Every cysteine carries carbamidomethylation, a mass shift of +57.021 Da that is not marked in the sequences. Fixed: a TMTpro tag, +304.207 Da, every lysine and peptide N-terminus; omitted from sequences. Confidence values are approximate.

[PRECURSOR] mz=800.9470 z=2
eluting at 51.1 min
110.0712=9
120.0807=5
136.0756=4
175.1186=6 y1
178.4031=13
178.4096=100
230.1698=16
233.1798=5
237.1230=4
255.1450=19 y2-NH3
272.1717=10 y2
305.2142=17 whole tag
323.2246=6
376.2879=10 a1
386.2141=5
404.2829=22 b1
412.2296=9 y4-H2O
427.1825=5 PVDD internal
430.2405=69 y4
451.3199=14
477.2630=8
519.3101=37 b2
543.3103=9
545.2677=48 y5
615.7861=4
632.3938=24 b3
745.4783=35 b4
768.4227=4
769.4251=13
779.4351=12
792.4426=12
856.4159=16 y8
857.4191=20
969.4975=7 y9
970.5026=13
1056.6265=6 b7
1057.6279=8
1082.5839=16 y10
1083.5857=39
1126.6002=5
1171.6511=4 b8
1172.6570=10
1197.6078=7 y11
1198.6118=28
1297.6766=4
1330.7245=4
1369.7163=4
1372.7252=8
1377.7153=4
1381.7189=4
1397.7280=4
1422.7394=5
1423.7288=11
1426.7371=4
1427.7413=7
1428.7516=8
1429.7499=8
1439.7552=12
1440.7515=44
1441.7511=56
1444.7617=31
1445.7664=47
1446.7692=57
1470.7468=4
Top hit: VDILPVDDGTPR
ID confidence: 99%
Molecular formula: C64[13C]7H118N16[15N]2O23
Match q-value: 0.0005
Taxon: Homo sapiens
Observed mass: 1599.879 Da
Residues the ladder does not order: P5-D7, G9-T10

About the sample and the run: The sample material stems from Homo sapiens. Sample details: strain: HCT116; material: cell lysate; extract: soluble fraction after 48-58 °C heat gradient; multiplexed treatments: water control, O-acetyl-ADP-ribose, ADP-ribose, nicotinamide, NAD, AMP (1 mM each). Proteolysis was carried out with trypsin. Peptides were fragmented with HCD and the spectra were recorded on Orbitrap Fusion Lumos.